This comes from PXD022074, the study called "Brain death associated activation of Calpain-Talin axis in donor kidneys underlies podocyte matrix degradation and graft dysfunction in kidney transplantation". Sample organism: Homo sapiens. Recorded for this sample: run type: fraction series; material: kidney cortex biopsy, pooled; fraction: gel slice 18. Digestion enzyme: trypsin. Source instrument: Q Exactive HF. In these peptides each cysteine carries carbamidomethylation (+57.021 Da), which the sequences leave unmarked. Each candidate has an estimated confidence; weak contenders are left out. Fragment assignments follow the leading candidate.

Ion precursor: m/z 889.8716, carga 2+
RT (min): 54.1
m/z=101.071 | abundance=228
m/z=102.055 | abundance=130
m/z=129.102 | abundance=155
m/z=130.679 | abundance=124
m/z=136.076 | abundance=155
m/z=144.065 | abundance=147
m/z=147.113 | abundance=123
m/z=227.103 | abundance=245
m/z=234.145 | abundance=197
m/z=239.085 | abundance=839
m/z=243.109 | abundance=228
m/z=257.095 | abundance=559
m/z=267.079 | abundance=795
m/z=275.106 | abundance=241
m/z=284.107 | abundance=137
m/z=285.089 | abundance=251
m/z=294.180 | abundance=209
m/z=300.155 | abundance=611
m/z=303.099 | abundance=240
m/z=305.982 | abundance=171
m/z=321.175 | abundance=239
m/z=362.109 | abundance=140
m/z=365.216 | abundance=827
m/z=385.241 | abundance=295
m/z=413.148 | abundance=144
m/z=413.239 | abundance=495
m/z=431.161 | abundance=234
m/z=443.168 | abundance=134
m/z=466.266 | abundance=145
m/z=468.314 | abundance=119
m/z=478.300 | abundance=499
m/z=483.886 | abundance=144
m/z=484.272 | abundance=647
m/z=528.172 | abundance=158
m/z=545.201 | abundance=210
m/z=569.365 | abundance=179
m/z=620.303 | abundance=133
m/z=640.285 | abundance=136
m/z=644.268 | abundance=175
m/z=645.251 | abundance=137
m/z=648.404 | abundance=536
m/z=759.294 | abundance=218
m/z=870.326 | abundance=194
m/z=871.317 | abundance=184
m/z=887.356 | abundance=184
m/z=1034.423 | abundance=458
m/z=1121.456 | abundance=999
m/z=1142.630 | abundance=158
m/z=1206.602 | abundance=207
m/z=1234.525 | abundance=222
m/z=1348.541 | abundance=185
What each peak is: 101.071: Q immonium; 102.055: E immonium; 129.102: y1-H2O; 136.076: Y immonium; 147.113: y1; 234.145: y2; 275.106: a2; 285.089: b2-H2O; 303.099: b2; 321.175: y3; 413.148: b3-H2O; 431.161: b3; 528.172: b4-NH3; 545.201: b4; 640.285: b5-H2O; 644.268: y5; 759.294: y6; 870.326: y7-NH3; 887.356: y7; 1034.423: y8; 1121.456: y9; 1234.525: y10
Peptide matches:
* [Delta:H(2)C(2)]-EM[Oxidation]QNLSFQDCYSSK (confidence 0.80)
Precursor neutral mass: 1777.729 Da